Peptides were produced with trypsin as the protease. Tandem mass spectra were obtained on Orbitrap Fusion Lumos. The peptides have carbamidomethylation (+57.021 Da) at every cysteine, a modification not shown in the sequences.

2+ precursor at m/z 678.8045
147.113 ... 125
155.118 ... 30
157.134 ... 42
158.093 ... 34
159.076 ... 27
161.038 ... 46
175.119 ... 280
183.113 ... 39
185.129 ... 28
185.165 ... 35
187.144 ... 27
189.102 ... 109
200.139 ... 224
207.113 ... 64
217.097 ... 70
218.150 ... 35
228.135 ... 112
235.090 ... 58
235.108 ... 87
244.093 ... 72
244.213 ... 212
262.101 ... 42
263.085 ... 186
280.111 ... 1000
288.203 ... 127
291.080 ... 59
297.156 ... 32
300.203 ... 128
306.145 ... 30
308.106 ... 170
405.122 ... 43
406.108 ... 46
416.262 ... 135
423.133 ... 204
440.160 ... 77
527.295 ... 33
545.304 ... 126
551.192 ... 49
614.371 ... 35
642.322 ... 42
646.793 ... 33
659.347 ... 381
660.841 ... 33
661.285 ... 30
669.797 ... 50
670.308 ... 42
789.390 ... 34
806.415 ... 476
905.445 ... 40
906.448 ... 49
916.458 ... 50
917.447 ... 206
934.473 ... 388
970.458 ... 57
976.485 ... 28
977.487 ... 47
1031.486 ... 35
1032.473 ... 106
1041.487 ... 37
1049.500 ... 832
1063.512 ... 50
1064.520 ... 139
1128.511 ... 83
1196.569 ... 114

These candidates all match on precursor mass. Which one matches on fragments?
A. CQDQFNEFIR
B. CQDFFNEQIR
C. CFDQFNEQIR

C, which is CFDQFNEQIR. Totals of matched b and y ions: 3 for A, 8 for B and 12 for C.

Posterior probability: 99%
Fragment matches: 158.093 -> y1-NH3, 175.119 -> y1, 244.093 -> int. DQ, 280.111 -> a2, 288.203 -> y2, 308.106 -> b2, 405.122 -> b3-H2O, 416.262 -> y3, 423.133 -> b3, 527.295 -> y4-H2O, 545.304 -> y4, 551.192 -> b4, 642.322 -> y5-NH3, 659.347 -> y5, 669.797 -> precursor-H2O(2+), 789.390 -> y6-NH3, 806.415 -> y6, 916.458 -> y7-H2O, 917.447 -> y7-NH3, 934.473 -> y7, 1031.486 -> y8-H2O, 1032.473 -> y8-NH3, 1049.500 -> y8, 1196.569 -> y9